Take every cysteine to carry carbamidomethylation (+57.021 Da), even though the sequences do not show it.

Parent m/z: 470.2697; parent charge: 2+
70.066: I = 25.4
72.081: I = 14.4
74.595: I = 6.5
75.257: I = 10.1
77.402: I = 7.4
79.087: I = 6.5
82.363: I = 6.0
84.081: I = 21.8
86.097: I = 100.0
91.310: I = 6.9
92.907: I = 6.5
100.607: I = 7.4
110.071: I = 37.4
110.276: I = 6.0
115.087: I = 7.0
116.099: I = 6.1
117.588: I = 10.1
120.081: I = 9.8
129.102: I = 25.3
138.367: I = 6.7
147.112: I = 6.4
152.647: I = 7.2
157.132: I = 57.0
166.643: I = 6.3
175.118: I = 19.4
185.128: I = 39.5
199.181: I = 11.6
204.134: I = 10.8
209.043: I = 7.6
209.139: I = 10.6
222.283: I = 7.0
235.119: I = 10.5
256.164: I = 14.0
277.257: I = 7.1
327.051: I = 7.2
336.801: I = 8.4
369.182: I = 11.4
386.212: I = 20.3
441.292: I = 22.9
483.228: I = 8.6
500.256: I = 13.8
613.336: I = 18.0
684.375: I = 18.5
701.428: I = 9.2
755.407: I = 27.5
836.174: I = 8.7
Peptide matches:
1. ALAALNPGGR (prob. 0.99)
PTMs: none | Chemical formula: C40H70N14O12 | Cleavages seen: 6 of 9 | Organism: Nitrospira moscoviensis | Measured neutral mass: 938.525 Da | Stretches of unproven order: A1-L2, P7-G9
Annotated peaks:
70.07  immonium P
86.10  immonium L/I
157.13  a2
175.12  y1
185.13  b2
256.16  b3
369.18  y4-NH3
386.21  y4
483.23  y5-NH3
500.26  y5
613.34  y6
684.38  y7
755.41  y8

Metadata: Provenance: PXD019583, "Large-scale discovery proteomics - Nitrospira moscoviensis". The sample was sourced from Nitrospira moscoviensis. Experimental condition: run type: fraction series; strain: M-1; genome: NZ_CP011801.1; material: cells; medium: NOB mineral salts medium with nitrite; setting: membrane bioreactor, steady state; extract: soluble protein fraction, high pH reversed-phase fractionated; fraction: high pH fraction 5. Peptides were produced with trypsin as the protease. Instrument | Q Exactive.